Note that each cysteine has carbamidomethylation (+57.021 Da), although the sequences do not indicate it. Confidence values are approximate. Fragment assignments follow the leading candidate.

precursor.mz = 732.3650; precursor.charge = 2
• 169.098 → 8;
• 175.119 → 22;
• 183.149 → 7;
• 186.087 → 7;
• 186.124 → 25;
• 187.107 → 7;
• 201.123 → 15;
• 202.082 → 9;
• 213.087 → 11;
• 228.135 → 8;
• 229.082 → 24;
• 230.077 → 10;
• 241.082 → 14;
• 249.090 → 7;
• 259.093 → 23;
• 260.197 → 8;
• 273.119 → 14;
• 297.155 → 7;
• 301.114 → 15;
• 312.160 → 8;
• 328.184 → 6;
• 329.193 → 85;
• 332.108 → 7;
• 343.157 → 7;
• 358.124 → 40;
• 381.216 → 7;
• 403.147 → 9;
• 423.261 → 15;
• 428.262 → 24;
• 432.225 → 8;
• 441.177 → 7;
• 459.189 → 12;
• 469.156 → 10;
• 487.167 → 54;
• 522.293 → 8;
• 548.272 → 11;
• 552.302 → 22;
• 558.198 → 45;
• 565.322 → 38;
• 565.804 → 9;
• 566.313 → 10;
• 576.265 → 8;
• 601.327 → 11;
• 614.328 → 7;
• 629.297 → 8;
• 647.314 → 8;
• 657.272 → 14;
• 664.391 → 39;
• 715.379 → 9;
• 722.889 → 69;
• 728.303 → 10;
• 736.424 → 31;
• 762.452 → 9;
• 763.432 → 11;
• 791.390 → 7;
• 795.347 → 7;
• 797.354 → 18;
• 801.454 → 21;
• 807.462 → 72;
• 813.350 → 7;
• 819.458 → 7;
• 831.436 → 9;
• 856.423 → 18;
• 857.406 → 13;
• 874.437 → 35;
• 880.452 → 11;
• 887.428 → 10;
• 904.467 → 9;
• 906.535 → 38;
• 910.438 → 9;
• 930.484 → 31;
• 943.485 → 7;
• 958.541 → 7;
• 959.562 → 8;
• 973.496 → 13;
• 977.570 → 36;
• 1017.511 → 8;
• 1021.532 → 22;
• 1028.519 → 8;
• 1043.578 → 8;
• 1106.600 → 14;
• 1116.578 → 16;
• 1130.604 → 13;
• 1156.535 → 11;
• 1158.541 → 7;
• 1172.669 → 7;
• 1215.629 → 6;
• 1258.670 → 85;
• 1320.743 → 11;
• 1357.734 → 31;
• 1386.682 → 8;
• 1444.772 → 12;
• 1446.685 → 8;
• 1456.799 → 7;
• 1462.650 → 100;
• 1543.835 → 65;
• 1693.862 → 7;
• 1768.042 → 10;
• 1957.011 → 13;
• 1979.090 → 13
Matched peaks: y2 +IK at 260.197; y3 +Y at 423.261; y4 +E at 552.302; y6 +AI at 736.424; y7 +A at 807.462; y8 +V at 906.535; y9 +A at 977.570; y10 +E at 1106.600; b2 +[Formyl]-AE at 229.082; b3 +E at 358.124; b4 +E at 487.167; b5 +A at 558.198; b6 +V at 657.272; b7 +A at 728.303; y9-H2O at 959.562; b4-H2O at 469.156
Best candidate: [Formyl]-AEEEAVAAIEYIK, fairly confident
Modifications: formylation on the N-terminus
Molecular formula: C65H102N14O24
Precursor mass error: -2.5 ppm
Intensity explained: 24%
Bond coverage: 9 of 12
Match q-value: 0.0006
Protein match: Dihydrolipoyl dehydrogenase (SMACR_08297, A0A8S8ZJB7)
Residues whose order the peaks leave open: A1-E2, A8-I9, I12-K13

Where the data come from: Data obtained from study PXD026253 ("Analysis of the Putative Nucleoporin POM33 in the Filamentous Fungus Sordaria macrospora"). Species: Sordaria macrospora. Sample conditions: material: mycelium; medium: biomalt maize medium (BMM), liquid; time: 3 days growth; extract: anti-TagRFP-T pulldown, in-gel tryptic digest. The protein sample was treated with trypsin for digestion. Run on Q Exactive HF. The peak lists were processed by MaxQuant, which moves fragments of known charge to their 1+ m/z.